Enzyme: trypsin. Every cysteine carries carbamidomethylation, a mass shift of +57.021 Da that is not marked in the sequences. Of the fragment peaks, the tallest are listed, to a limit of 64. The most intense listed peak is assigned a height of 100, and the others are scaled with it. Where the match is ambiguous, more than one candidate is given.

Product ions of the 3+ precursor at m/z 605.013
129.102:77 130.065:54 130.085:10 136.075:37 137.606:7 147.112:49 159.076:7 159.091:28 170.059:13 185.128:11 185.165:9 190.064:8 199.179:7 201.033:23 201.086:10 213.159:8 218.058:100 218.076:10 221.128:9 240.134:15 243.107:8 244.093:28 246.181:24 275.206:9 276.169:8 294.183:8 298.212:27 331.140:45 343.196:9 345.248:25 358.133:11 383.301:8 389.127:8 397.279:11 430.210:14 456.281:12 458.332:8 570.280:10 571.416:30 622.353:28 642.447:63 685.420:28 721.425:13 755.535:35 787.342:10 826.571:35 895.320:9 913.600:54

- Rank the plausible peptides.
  {"GCIVDQNLSALALIVVK": 0.99}

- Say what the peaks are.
  147.11 -> y1; 246.18 -> y2; 345.25 -> y3; 458.33 -> y4; 571.42 -> y5; 642.45 -> y6; 755.54 -> y7; 826.57 -> y8; 913.60 -> y9; 218.06 -> b2; 331.14 -> b3; 430.21 -> b4; 787.34 -> b7; 129.10 -> y1-H2O; 130.09 -> y1-NH3; 190.06 -> a2; 159.08 -> internal SA; 185.13 -> internal AL; 185.17 -> internal IV-CO; 213.16 -> internal IV; 243.11 -> internal QN; 244.09 -> internal DQ; 298.21 -> internal LAL; 343.20 -> internal SALA; 358.13 -> internal DQN; 397.28 -> internal ALIV

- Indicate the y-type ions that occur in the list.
  y1, y2, y3, y4, y5, y6, y7, y8 and y9.

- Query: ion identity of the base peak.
  At m/z 218.058 the ion is b2, which denotes the first 2 residues (GC), charge 1+.

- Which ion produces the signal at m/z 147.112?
  The identity of the m/z 147.112 peak is y1: the last residue (K), charge 1+.